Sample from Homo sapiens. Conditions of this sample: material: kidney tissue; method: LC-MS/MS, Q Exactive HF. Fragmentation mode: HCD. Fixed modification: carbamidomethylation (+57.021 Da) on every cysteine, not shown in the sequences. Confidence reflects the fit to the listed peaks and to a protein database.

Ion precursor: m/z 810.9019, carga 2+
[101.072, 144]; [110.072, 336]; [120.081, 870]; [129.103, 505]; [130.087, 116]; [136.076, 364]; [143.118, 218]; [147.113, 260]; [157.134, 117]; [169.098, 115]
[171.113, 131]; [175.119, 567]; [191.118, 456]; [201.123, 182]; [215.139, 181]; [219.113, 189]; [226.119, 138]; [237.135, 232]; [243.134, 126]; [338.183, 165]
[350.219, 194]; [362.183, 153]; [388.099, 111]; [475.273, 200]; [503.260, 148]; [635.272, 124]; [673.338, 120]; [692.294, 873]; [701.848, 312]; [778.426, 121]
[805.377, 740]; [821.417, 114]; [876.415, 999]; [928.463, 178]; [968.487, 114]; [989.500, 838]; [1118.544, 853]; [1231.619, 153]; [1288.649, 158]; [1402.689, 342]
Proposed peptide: AFGGGLELALGCHYR
Probability: 0.99
Calculated mass: 1619.7878 Da | Precursor error: +0.9 ppm | Intensity explained: 76% | Protein match: Peroxisomal bifunctional enzyme (EHHADH, Q08426) | Protein positions: 98-112 | Taxon: Homo sapiens | Observed mass: 1619.789 Da
Interpreted peaks: 876.415 y7 | 692.294 y5 | 120.081 F immonium | 1118.544 y9 | 989.500 y8 | 805.377 y6 | 175.119 y1 | 191.118 a2 | 136.076 Y immonium | 1402.689 y13 | 110.072 H immonium | 701.848 y13^2 | 143.118 GL-CO internal | 219.113 b2 | 215.139 LE-CO internal | 338.183 y2 | 1288.649 y11 | 1231.619 y10 | 503.260 b6 | 171.113 GL internal | 243.134 LE internal | 635.272 y4 | 673.338 y12^2